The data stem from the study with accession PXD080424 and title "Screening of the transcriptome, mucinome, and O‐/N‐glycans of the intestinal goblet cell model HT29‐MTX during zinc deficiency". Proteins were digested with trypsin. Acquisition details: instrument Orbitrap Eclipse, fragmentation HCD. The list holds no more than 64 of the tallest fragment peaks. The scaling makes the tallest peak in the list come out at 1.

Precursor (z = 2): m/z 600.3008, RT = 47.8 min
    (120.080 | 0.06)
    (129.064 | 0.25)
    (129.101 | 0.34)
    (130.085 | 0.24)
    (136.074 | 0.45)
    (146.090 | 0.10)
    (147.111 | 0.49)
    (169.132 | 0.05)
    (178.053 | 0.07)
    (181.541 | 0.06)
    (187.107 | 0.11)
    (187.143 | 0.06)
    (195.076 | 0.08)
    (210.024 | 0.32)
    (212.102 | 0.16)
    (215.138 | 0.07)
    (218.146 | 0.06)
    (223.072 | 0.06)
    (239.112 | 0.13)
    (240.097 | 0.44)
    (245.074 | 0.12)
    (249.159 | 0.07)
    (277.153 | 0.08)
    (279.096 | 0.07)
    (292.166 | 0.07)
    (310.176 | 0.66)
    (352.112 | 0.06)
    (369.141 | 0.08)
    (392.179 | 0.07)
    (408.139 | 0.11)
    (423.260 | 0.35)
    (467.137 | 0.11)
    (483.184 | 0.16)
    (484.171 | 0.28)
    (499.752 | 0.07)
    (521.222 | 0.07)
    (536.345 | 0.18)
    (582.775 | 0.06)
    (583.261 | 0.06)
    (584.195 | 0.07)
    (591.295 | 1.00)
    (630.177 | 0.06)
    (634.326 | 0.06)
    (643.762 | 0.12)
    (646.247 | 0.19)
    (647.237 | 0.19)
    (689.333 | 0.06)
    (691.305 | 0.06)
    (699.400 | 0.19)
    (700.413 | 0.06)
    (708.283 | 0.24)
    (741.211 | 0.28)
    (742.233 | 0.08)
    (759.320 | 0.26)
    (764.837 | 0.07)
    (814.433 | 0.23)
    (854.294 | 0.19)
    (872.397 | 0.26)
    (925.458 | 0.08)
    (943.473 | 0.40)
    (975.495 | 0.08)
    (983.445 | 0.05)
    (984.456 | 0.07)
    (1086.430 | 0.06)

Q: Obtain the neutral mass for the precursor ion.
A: That works out to 1198.587 Da: (m/z − 1.00728) × 2.

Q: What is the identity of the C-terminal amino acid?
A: K = lysine.

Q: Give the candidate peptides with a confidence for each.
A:
1. QQEDYLLYK, high

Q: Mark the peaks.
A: 591.30: prec-H2O^2+; 310.18: y2; 147.11: y1; 136.07: imm. Y; 240.10: b2-NH3; 943.47: y7; 423.26: y3; 129.10: y1-H2O; 484.17: b4-NH3; 759.32: b6-H2O; 130.09: y1-NH3; 814.43: y6; 699.40: y5; 647.24: b5-NH3; 646.25: b5-H2O; 536.35: y4; 483.18: b4-H2O; 239.11: b2-H2O; 245.07: int. ED; 408.14: int. EDY; 925.46: y7-H2O; 369.14: b3-NH3; 277.15: int. YL; 249.16: int. YL-CO; 521.22: int. EDYL; 392.18: int. DYL; 279.10: int. DY; 292.17: y2-H2O

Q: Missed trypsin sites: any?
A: Zero missed sites.

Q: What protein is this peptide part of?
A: Retinoic acid receptor responder protein 1 (RARRES1, P49788), residues 155 to 163.

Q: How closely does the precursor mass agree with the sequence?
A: The deviation from the calculated m/z of 600.3008 is 0.0 ppm.